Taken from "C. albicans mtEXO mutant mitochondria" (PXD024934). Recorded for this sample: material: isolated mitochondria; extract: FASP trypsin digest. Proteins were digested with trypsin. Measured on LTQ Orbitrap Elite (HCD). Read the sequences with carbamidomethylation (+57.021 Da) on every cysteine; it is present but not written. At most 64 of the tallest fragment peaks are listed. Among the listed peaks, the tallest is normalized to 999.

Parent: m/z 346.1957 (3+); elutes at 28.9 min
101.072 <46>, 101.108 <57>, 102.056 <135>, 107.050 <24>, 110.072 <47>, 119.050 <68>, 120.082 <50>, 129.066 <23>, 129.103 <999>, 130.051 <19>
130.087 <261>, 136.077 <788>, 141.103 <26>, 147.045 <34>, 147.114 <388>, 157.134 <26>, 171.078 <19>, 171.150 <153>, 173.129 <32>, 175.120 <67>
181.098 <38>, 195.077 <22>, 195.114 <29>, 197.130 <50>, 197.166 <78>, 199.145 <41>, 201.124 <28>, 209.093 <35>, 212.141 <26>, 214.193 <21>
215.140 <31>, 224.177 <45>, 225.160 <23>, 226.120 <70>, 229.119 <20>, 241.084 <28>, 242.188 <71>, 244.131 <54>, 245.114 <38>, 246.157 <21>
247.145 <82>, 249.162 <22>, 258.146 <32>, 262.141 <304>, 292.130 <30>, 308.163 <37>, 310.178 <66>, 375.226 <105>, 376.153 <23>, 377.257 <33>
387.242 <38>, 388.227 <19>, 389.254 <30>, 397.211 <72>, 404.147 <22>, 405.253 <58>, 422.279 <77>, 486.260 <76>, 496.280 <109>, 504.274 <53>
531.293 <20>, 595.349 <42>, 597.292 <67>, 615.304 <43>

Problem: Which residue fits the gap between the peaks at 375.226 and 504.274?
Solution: The two peaks differ by 129.048; this matches glutamate (E), residue mass 129.043.

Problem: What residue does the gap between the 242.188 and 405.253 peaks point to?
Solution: The peaks are 163.065 apart, matching tyrosine (Y) with residue mass 163.063.

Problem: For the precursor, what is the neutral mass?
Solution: The value is 1035.565 Da, the product of (m/z − 1.00728) and 3.

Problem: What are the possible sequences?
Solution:
* KIYQELDK [0.99]

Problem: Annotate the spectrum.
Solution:
101.072: Q immonium
101.108: a1
102.056: E immonium
129.103: y1-H2O
130.087: y1-NH3
136.077: Y immonium
147.114: y1
201.124: internal LD-CO
214.193: a2
224.177: b2-H2O
225.160: b2-NH3
229.119: internal LD
242.188: b2
244.131: y2-H2O
245.114: y2-NH3
262.141: y2
292.130: internal YQ
375.226: y3
377.257: a3
387.242: b3-H2O
388.227: b6++
405.253: b3
486.260: y4-H2O
504.274: y4
615.304: y5-NH3

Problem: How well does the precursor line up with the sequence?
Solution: The deviation from the calculated m/z of 346.1940 is +5.0 ppm.